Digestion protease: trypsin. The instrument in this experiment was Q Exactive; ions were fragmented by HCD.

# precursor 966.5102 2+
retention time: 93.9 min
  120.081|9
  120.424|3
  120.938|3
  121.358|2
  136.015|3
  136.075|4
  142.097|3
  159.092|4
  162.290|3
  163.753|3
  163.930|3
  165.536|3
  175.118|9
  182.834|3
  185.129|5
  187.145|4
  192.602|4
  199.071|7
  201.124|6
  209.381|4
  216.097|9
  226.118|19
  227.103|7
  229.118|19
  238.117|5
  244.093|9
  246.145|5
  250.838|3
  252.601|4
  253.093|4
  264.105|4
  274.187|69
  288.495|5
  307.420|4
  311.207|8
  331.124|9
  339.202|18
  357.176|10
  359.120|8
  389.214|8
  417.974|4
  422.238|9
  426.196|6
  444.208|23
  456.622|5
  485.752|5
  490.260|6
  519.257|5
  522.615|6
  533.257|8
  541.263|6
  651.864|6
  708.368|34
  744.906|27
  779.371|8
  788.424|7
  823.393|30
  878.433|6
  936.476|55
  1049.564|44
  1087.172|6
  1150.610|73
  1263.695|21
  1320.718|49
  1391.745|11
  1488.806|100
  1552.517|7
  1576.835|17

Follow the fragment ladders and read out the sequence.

Precursor: m/z 966.5102; charge: 2+; neutral mass: 1931.006 Da.

Take water plus a proton (19.018) as the start and read the y series from the C-terminus:
y1 175.118: +156.100 = R
y2 274.187: +99.069 = V
y3 389.214: +115.027 = D
y4 490.260: +101.046 = T
y6 708.368: +218.108 = a gap that could be A + F
y7 823.393: +115.025 = D
y8 936.476: +113.083 = L/I
y9 1049.564: +113.088 = L/I
y10 1150.610: +101.046 = T
y11 1263.695: +113.085 = L/I
y12 1320.718: +57.023 = G
y13 1391.745: +71.027 = A
y14 1488.806: +97.061 = P
From the last y ion to the whole peptide (MH+): 443.21 = unidentified residues

Reading from the N-terminal end, the b series starts at a proton (1.007):
b2 229.118: +228.111 = a gap that could be D + L/I, or E + V, or M + P
b3 357.176: +128.058 = Q
b4 444.208: +87.032 = S
b5 541.263: +97.055 = P

From these steps alone: [228.111 Da]QSPAGLTLLD[218.108 Da]TDVR. Any L could be I.

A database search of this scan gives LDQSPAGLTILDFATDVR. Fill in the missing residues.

228.111 = LD (calculated 228.111)
218.108 = FA (calculated 218.106)
Its calculated mass is 1931.000 Da, and the precursor gives 1931.006.

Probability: 99%
Marked peaks: 120.081 is Imm-F; 175.118 is y1; 201.124 is a2; 216.097 is int(QS); 226.118 is int(PAG); 229.118 is b2; 244.093 is int(DQ); 274.187 is y2; 331.124 is int(DQS); 339.202 is int(PAGL); 357.176 is b3; 389.214 is y3; 426.196 is b4-18; 444.208 is b4; 490.260 is y4; 541.263 is b5; 708.368 is y6; 744.906 is y14^2+; 788.424 is y15^2+; 823.393 is y7; 936.476 is y8; 1049.564 is y9; 1150.610 is y10; 1263.695 is y11; 1320.718 is y12; 1391.745 is y13; 1488.806 is y14